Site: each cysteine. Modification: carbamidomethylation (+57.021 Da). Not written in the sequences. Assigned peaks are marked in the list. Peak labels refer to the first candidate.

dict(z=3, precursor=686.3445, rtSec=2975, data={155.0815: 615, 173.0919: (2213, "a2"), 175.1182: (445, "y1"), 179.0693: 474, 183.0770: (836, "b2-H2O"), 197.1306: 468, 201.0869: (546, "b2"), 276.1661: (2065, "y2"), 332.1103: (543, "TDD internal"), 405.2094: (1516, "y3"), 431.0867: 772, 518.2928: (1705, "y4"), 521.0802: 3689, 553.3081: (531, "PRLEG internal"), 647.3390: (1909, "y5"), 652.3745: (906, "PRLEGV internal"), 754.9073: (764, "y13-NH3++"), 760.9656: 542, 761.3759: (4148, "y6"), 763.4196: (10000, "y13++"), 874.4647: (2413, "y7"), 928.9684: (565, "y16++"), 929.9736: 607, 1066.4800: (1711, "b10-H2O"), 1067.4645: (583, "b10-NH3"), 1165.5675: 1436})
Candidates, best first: {"EATDDPRLEGVLNEIETR": "99%"}
Theoretical neutral mass: 2056.0073 Da
Precursor error: +2.1 ppm
Share of listed intensity explained: 80%
Backbone bonds with an ion: 9 of 17
Protein: Flagellar assembly protein FliX (fliX, O32348)
Residues: 114-131
Organism: Caulobacter vibrioides

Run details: Source species: Caulobacter vibrioides. Sample conditions: strain: NA1000 derivative; material: cells; extract: anti-FLAG co-immunoprecipitation after formaldehyde crosslinking. The sample was digested using trypsin. Fragment spectra were generated by HCD and measured on Q Exactive Plus.